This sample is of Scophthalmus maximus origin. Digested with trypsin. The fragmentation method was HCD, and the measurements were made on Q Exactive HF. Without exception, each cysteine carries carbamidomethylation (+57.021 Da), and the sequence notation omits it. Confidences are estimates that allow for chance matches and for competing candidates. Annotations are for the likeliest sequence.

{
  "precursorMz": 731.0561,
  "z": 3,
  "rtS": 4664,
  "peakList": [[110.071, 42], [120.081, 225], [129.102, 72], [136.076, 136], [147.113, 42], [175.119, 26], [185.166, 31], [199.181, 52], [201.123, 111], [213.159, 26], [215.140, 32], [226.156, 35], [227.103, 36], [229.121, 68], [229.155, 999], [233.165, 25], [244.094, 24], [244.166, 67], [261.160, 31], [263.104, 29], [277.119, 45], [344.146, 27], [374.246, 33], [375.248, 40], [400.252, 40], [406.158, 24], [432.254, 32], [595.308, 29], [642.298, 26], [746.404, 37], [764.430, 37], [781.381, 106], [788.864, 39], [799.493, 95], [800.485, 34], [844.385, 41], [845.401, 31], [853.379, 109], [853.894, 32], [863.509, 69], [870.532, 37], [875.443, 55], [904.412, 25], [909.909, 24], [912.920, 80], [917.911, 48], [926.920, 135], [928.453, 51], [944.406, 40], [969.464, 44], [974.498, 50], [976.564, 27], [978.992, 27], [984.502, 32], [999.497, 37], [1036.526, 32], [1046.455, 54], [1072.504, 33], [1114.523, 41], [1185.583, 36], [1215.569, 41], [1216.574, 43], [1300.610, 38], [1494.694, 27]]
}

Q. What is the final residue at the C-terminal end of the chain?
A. K, that is, lysine.

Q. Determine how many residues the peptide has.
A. It has 19 residues.

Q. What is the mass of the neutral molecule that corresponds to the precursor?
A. 2190.146 Da, obtained as 3 × (m/z − 1.00728).

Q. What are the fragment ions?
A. 147.11 (y1) | 595.31 (y5) | 781.38 (y6) | 928.45 (y7) | 999.50 (y8) | 1114.52 (y9) | 1215.57 (y10) | 764.43 (b7) | 863.51 (b8) | 432.25 (b8^2+) | 129.10 (y1-18) | 201.12 (y2-17) | 978.99 (b17-17^2+) | 120.08 (imm(F)) | 136.08 (imm(Y)) | 1216.57 (y10 M+1)

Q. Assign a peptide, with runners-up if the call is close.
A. APKPQIEVLTDAFWDYVAK (confidence 0.99)